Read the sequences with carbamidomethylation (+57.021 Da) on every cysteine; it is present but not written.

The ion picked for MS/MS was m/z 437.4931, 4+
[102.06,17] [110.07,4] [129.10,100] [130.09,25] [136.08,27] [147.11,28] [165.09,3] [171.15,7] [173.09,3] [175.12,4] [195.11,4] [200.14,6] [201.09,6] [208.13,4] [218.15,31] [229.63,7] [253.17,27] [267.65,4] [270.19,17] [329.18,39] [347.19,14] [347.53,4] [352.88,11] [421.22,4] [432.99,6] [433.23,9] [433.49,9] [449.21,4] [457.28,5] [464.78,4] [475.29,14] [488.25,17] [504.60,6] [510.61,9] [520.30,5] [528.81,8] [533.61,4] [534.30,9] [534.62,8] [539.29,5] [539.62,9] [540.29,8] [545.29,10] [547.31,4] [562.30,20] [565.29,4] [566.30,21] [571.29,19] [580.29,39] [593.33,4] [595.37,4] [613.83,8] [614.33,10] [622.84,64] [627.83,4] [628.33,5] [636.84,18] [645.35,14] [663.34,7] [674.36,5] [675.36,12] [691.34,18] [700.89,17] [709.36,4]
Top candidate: IRYEEQRPSLKEAK (confidence 99%)
Modified residues: none
Chemical formula: C76H127N23O24
Monoisotopic mass: 1745.9424 Da
Cleavages seen: 11 of 13
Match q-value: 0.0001
Source protein: Nexilin (NEXN, Q0ZGT2)
Taxon: Homo sapiens
Observed mass: 1745.943 Da
Order not fixed by the main ion series: Y3-E4, P8-S9
Labelled peaks:
[102.06,17] [imm. E] [110.07,4] [unknown] [129.10,100] [y1-H2O] [130.09,25] [y1-NH3] [136.08,27] [imm. Y] [147.11,28] [y1] [165.09,3] [y3-H2O^2] [171.15,7] [unknown] [173.09,3] [int EA-CO] [175.12,4] [unknown] [195.11,4] [unknown] [200.14,6] [y2-H2O] [201.09,6] [int EA] [208.13,4] [unknown] [218.15,31] [y2] [229.63,7] [y4-NH3^2] [253.17,27] [b2-NH3] [267.65,4] [unknown] [270.19,17] [b2] [329.18,39] [y3-H2O] [347.19,14] [y3] [347.53,4] [unknown] [352.88,11] [y9^3] [421.22,4] [unknown] [432.99,6] [p-H2O^4] [433.23,9] [p-NH3^4] [433.49,9] [p-NH3^4 M+1] [449.21,4] [int RYE] [457.28,5] [y4-H2O] [464.78,4] [y8^2] [475.29,14] [y4] [488.25,17] [b7^2] [504.60,6] [unknown] [510.61,9] [b12^3] [520.30,5] [y9-NH3^2] [528.81,8] [y9^2] [533.61,4] [unknown] [534.30,9] [unknown] [534.62,8] [unknown] [539.29,5] [unknown] [539.62,9] [unknown] [540.29,8] [unknown] [545.29,10] [y13^3] [547.31,4] [unknown] [562.30,20] [b4] [565.29,4] [unknown] [566.30,21] [unknown] [571.29,19] [b9-H2O^2] [580.29,39] [b9^2] [593.33,4] [y10^2] [595.37,4] [unknown] [613.83,8] [unknown] [614.33,10] [unknown] [622.84,64] [unknown] [627.83,4] [b10-H2O^2] [628.33,5] [b10-NH3^2] [636.84,18] [b10^2] [645.35,14] [unknown] [663.34,7] [a5] [674.36,5] [unknown] [675.36,12] [unknown] [691.34,18] [b5] [700.89,17] [b11^2] [709.36,4] [unknown]

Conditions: Source species: Homo sapiens. Experimental condition: material: right atrium biopsy; clinical group: mitral valve regurgitation; fraction: 3. The proteins had been digested by trypsin. Fragmentation was carried out by HCD, with Q Exactive as the instrument.